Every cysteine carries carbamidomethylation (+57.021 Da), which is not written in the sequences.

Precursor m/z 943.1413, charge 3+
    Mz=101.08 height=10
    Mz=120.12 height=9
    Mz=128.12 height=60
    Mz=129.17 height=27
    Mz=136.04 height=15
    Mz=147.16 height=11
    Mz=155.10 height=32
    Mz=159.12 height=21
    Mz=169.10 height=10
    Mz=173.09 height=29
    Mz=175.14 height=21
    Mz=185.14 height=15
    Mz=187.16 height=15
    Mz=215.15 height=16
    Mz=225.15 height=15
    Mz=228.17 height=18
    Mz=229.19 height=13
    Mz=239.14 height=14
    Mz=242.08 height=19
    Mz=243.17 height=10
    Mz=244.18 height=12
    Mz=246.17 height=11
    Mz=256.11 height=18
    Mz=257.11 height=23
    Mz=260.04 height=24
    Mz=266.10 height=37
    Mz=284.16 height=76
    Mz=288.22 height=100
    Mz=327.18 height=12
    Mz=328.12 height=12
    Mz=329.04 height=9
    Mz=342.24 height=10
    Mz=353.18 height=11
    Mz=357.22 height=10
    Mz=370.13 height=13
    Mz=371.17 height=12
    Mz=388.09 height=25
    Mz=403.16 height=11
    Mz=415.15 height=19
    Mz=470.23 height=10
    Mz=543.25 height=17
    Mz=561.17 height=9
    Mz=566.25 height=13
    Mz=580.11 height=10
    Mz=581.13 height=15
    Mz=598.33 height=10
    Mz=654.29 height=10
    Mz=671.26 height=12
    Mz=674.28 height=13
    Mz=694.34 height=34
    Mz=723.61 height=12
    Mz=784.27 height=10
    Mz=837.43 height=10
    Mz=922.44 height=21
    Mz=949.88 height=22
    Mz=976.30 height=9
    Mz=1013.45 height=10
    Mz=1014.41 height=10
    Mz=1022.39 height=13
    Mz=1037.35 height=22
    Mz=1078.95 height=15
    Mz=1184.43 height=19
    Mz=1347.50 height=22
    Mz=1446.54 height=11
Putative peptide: (ac)-LQMQQLQQNNIVYFDLDKYDIR (prob. 80%); else anything else (prob. 20%)
Measured neutral mass: 2826.402 Da
Peak labels: 120.12 imm F, 128.12 a1, 136.04 imm Y, 175.14 y1, 256.11 a2, 266.10 b2-H2O, 284.16 b2, 288.22 y2, 403.16 y3, 415.15 b3, 543.25 b4, 566.25 y4, 654.29 b5-NH3, 671.26 b5, 674.28 y10(2+), 694.34 y5, 784.27 b6, 837.43 y13(2+), 922.44 y7, 1022.39 y16(2+) or b8-H2O, 1037.35 y8, 1078.95 y17(2+), 1184.43 y9, 1347.50 y10, 1446.54 y11

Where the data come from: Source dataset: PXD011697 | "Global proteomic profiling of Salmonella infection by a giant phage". Source species: Salmonella phage SPN3US. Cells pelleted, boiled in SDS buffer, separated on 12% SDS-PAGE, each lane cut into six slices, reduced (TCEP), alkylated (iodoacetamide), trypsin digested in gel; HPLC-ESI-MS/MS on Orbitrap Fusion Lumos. Conditions of this sample: material: cells; medium: M9CA medium with glucose. Proteins were subjected to digestion with trypsin. Tandem mass spectra were obtained on Orbitrap Fusion Lumos. Fragment m/z values are accurate only to about 0.5.